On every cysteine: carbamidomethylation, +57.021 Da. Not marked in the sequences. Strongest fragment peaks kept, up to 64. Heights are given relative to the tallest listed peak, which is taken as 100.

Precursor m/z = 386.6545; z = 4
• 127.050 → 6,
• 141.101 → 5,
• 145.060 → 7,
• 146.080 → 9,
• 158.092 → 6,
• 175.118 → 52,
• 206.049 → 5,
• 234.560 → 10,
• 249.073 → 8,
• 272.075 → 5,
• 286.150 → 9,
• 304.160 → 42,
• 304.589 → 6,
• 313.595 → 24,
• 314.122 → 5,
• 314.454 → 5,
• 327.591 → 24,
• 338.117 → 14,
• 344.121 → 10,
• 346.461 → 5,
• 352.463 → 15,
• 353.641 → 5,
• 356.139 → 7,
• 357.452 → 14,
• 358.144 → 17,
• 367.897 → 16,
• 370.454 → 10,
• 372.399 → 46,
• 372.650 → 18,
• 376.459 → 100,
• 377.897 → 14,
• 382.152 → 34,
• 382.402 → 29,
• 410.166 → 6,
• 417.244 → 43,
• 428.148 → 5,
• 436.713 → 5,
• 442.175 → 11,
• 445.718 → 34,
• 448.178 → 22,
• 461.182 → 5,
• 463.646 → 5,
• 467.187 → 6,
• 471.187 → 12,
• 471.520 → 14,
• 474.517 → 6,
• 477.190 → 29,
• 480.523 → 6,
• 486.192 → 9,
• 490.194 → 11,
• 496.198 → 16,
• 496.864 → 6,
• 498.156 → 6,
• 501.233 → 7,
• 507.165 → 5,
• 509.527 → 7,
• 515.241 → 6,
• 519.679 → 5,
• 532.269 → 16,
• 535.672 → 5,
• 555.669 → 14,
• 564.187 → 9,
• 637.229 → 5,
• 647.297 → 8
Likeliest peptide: GGSGGGGGESRDDIER, carrying a calcium ion in place of two protons (+37.947 Da) at an undetermined site
P(correct): 0.90
Other possibilities: none close
Precursor neutral mass: 1542.589 Da
Ions assigned: 127.050 = int(GS-H2O); 145.060 = int(GS); 158.092 = y1-NH3+; 175.118 = y1+; 286.150 = y2-H2O+; 304.160 = y2+; 358.144 = y14++++; 372.399 = y15++++; 372.650 = y15++++ isotope; 382.152 = precursor-H2O++++; 382.402 = precursor-NH3++++; 410.166 = y11+++; 417.244 = y3+; 436.713 = y7-H2O++; 445.718 = y7++; 448.178 = y13+++; 477.190 = y14+++; 496.198 = y15+++; 498.156 = b12-NH3++; 515.241 = y4-NH3+; 532.269 = y4+; 555.669 = b13-NH3++; 564.187 = b13++; 647.297 = y5+

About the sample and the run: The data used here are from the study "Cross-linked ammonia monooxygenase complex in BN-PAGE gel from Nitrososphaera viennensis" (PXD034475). Source species: Nitrososphaera viennensis EN76. Conditions of this sample: strain: EN76; material: membrane protein complex (ammonia monooxygenase band); treatment: DSSO cross-linking; medium: freshwater medium with ammonium chloride and pyruvate, continuous culture; extract: DDM membrane extract, BN-PAGE band 7. The enzyme used for digestion was trypsin. The instrument in this experiment was Q Exactive HF; ions were fragmented by HCD.